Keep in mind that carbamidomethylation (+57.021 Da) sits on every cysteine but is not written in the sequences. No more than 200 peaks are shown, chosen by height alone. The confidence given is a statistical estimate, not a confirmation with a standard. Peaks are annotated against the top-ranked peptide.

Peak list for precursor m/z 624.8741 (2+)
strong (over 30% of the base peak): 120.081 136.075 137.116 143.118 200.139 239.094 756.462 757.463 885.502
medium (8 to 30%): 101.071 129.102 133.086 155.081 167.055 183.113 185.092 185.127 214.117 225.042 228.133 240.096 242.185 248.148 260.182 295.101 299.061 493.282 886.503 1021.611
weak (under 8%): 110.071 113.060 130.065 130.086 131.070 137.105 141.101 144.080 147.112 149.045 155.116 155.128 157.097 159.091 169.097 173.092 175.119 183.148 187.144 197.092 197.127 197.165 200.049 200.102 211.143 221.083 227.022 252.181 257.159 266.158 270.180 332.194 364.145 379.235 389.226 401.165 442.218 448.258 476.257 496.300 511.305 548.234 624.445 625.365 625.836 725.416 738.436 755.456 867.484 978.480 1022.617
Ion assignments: 120.08: immonium F, 185.13: y1, 200.14: a2, 228.13: b2, 332.19: y2, 476.26: b4-NH3, 493.28: b4, 511.31: y8++, 756.46: y6, 757.46: y6 iso1, 867.48: y7-H2O, 885.50: y7, 886.50: y7 iso1, 1021.61: y8, 1022.62: y8 iso1
Likeliest peptide: NLK[+8.0142]EPLLTFR[+10.0083] (prob. 98%)
Mods: a heavy SILAC label on K3 and a heavy SILAC label on R10
Chemical formula: C45[13C]12H95N9[15N]6O15
Theoretical neutral mass: 1247.7357 Da
Precursor mass error: -1.6 ppm
Intensity explained: 36%
Bond coverage: 5 of 9
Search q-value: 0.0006
Protein match: Rac GTPase-activating protein 1 (RACGAP1, Q9H0H5)
Stretches of unproven order: N1-L2, P5-T8

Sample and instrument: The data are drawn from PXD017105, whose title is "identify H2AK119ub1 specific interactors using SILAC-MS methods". Derived from Homo sapiens. Recorded for this sample: strain: HEK293T; material: nuclear extract pull-down; extract: mononucleosome pull-down, in-gel digest; bait: H2AK119ub1 mononucleosome and unmodified H2A mononucleosome mixed. The sample was digested using trypsin. Data were collected with HCD fragmentation on Q Exactive.